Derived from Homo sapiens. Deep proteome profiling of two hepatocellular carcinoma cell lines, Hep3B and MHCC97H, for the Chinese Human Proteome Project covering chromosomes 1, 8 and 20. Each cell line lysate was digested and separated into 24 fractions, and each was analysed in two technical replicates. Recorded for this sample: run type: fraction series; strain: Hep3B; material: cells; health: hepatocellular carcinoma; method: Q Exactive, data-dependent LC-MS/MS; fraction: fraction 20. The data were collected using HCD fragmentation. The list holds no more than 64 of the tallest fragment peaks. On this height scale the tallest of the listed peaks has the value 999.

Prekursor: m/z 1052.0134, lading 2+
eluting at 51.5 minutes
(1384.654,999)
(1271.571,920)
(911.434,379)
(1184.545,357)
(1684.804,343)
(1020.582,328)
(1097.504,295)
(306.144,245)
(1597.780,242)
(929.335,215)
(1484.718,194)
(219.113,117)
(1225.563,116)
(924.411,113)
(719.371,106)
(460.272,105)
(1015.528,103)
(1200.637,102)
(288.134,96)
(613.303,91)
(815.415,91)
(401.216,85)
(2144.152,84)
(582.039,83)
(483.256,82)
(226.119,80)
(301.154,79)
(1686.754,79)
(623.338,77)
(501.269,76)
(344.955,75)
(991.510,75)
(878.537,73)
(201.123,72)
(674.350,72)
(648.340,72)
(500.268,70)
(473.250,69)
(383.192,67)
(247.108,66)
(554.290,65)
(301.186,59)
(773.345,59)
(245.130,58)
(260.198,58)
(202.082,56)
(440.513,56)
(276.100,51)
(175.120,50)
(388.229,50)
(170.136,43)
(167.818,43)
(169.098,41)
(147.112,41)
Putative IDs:
#1 FASLSNVLSSWC[+57.0215]QYEALK (prob. 0.99)
Modified residues: carbamidomethylation on C12
Calculated monoisotopic mass: 2102.0143 Da
Error: -1.0 ppm
Share of listed intensity explained: 59%
Protein match: Adenosine 3'-phospho 5'-phosphosulfate transporter 1 (SLC35B2, Q8TB61)
Protein positions: 188-205
Species: Homo sapiens
Fragment annotation: 147.112 -> y_1, 260.198 -> y_2, 460.272 -> y_4, 623.338 -> y_5, 911.434 -> y_7, 1097.504 -> y_8, 1184.545 -> y_9, 1271.571 -> y_10, 1384.654 -> y_11, 1597.780 -> y_13, 1684.804 -> y_14, 219.113 -> b_2, 306.144 -> b_3, 719.371 -> b_7, 288.134 -> b_3-H2O, 401.216 -> b_4-H2O, 201.123 -> int. SL, 202.082 -> int. SN